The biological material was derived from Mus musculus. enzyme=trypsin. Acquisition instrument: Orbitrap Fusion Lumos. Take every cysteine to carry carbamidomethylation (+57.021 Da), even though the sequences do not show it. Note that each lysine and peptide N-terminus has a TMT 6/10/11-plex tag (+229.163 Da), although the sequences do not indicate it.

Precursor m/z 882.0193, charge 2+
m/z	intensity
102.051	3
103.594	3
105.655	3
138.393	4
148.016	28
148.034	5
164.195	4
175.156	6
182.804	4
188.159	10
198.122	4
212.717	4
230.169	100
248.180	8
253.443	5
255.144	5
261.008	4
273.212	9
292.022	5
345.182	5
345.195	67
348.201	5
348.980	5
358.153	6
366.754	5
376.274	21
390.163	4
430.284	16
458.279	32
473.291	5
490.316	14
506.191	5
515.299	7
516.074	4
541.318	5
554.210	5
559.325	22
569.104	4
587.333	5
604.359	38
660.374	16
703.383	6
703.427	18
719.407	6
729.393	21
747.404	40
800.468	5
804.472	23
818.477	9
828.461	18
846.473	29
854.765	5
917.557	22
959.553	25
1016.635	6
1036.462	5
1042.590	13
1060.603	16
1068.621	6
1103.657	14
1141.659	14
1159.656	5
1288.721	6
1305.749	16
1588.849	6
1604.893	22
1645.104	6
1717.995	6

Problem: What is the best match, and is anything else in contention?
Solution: DITTSVLTVNNK
Probability correct: 99%

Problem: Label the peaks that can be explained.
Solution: {"376.27": "y1", "490.32": "y2", "604.36": "y3", "703.43": "y4", "804.47": "y5", "917.56": "y6", "1103.66": "y8", "1305.75": "y10", "345.20": "b1", "458.28": "b2", "559.33": "b3", "660.37": "b4", "747.40": "b5", "846.47": "b6", "959.55": "b7", "1060.60": "b8", "473.29": "y2-NH3", "587.33": "y3-NH3", "1288.72": "y10-NH3", "541.32": "b3-H2O", "729.39": "b5-H2O", "828.46": "b6-H2O", "1042.59": "b8-H2O", "1141.66": "b9-H2O", "430.28": "a2", "719.41": "a5", "818.48": "a6", "230.17": "intact tag"}

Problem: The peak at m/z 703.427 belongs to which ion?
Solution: m/z 703.427 is y4: the last 4 residues (VNNK), charge 1+.